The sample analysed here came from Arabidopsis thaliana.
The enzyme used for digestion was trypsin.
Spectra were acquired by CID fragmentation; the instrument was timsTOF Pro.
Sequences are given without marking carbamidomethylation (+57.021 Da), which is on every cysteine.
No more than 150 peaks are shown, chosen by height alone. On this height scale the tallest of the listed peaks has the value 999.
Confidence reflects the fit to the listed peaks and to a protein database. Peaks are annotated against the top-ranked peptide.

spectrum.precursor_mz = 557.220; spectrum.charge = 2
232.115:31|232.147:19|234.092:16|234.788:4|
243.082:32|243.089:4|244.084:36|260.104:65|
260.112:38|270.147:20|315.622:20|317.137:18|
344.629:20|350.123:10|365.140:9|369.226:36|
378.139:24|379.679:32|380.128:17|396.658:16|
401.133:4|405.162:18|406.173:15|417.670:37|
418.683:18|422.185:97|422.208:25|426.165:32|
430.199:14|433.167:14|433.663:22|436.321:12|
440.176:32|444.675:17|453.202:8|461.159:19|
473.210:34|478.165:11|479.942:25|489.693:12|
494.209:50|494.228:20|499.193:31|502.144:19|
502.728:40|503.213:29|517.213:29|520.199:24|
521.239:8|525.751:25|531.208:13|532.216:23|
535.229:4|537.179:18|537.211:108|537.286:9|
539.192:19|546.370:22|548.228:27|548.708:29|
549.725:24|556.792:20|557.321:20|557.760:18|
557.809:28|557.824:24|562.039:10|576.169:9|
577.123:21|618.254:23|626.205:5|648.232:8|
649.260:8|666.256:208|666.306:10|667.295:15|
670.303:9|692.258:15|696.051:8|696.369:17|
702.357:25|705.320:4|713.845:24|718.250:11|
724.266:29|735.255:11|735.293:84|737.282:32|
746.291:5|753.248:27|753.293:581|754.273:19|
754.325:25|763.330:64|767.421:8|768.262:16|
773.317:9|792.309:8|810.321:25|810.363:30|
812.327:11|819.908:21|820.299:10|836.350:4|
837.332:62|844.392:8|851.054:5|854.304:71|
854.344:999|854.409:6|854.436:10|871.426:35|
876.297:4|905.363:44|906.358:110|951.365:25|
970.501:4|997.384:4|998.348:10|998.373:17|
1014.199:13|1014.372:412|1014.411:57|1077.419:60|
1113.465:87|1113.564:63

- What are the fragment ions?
  y3+ +SCR	422.19
y4+ +D	537.21
y5+ +E	666.26
y6+ +S	753.29
y7+ +T	854.34
y8+ +C	1014.37
b2+ +VC	260.10
b6+	692.26
y3-NH3+	405.16
a2+	232.12
prec-H2O++	548.23
prec-NH3++	548.71
int CTSE	478.17

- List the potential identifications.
  VCTSEDSCR
Probability correct: 99%

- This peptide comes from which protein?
  Putative elongation factor TypA-like SVR3, chloroplastic (SVR3, F4K410), residues 316 to 324; it is shared, with other genes numbering 2.

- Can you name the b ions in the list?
  b2 and b6.